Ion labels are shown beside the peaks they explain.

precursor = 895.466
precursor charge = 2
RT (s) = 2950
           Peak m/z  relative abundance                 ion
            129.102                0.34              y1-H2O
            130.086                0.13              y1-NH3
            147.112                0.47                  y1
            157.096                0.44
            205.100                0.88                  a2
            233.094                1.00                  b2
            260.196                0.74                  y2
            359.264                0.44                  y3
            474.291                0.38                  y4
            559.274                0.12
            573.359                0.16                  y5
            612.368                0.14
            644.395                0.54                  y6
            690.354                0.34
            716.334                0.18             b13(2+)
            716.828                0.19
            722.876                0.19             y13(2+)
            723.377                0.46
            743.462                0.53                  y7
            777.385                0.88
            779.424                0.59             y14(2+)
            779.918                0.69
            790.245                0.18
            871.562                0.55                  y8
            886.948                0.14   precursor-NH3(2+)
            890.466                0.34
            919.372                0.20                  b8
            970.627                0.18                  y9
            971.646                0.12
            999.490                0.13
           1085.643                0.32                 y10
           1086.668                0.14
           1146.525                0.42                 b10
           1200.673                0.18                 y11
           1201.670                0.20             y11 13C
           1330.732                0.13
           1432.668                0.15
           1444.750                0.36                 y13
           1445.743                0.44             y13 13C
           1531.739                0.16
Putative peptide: TMLDEDDVKVAVDVLK
How sure: near certain, 99%
Chemical formula: C77H132N18O28S; Theoretical neutral mass: 1788.9179 Da; Bonds covered: 13 of 15; Residues the ladder does not order: T1-M2, D4-E5

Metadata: The origin of the sample is Homo sapiens. enzyme=trypsin. Method used for fragmentation: HCD.